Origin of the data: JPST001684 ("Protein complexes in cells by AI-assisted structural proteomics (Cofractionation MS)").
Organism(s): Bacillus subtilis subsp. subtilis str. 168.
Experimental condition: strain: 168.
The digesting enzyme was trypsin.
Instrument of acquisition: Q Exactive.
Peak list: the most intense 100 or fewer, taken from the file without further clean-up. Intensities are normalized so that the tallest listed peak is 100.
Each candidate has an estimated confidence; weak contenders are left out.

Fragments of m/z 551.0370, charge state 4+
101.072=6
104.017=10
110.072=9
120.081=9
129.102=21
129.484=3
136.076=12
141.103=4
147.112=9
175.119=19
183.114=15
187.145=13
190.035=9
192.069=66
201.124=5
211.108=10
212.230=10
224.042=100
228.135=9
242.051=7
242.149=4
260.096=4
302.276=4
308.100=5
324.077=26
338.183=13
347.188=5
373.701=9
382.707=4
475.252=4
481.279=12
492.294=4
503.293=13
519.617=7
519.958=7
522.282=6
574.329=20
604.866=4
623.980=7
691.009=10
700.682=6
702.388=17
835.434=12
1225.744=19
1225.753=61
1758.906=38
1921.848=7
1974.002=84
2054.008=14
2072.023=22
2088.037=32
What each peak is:
  1974.002 y17
  1225.753 y10
  1758.906 y15
  2088.037 y18
  175.119 y1
  481.279 y12+++
  211.108 b2-NH3
  228.135 b2
  519.617 y13+++
  101.072 imm Q
  604.866 y10-NH3++
Best match: LNSQSDDTDIRRAELALQR
Confidence: 90%
Modifications: none | Monoisotopic mass: 2200.1196 Da | Intensity explained: 34% | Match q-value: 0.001 | From protein: ATP synthase epsilon chain (atpC, P37812) | Location: 104-122